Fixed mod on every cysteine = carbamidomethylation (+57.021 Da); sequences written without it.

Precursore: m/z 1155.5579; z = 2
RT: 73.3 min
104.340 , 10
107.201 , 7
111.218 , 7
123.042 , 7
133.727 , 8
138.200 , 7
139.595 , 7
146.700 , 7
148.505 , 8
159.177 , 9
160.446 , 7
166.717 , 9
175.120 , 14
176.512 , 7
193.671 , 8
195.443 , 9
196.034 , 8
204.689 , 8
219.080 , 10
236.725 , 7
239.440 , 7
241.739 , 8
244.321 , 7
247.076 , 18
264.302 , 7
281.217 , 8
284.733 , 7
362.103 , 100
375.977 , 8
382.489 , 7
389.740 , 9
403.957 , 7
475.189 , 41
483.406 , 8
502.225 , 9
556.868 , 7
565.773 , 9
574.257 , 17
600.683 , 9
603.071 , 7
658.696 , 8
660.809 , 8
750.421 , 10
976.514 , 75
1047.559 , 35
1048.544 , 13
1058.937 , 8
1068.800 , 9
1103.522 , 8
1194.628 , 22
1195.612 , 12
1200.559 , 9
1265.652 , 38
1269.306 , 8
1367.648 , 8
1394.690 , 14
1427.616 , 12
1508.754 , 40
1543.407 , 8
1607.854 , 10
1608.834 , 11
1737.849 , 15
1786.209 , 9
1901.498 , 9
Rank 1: DMDLVEVNEAFAPQ(deam)YLAVER (99%)
Formula: C102H156N24O35S
Calculated mass: 2309.0886 Da
Mass error: +5.5 ppm
Bond coverage: 12 of 19
Taxon: Homo sapiens
Order not fixed by the main ion series: D1-M2, E6-V7, P13-Q14, Y15-E19
Assigned peaks: y(1) at 175.120 | y(6) at 750.421 | y(8) at 976.514 | y(9) at 1047.559 | y(10) at 1194.628 | y(11) at 1265.652 | y(12) at 1394.690 | y(13) at 1508.754 | b(2) at 247.076 | b(3) at 362.103 | b(4) at 475.189 | b(5) at 574.257 | a(2) at 219.080

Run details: Origin (species): Homo sapiens. Recorded for this sample: clinical group: histologically normal; time: adult; material: liver; extract: basic reversed-phase peptide fractionation; method: basic reversed-phase fractionation, LTQ Orbitrap Velos; fraction: 02. Digestion enzyme: trypsin. The experiment used HCD for fragmentation.